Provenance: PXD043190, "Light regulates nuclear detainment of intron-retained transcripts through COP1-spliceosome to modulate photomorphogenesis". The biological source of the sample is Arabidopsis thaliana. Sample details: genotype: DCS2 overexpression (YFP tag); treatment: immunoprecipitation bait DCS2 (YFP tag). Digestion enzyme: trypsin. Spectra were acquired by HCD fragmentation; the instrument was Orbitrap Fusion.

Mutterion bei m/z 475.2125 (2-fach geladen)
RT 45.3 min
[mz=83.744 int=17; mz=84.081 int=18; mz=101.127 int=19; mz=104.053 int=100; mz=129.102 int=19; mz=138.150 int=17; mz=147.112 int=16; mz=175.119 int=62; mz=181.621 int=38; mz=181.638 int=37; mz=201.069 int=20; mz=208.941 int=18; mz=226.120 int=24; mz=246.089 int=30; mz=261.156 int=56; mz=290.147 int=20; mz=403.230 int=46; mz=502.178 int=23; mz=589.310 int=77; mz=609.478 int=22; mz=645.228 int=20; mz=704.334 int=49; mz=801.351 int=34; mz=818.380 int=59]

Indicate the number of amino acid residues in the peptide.
7 residues in total.

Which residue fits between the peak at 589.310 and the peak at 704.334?
Peak-to-peak difference 115.024; matches aspartate (D), residue mass 115.027.

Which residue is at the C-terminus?
Arginine, R.

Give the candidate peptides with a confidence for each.
  MNDWIDR, probability 99%

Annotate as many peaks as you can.
175.119 [y1], 290.147 [y2], 403.230 [y3], 589.310 [y4], 704.334 [y5], 818.380 [y6], 246.089 [b2], 801.351 [y6-NH3], 104.053 [imm. M]

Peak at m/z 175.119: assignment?
The ion y1 accounts for m/z 175.119: the last residue (R), charge 1+.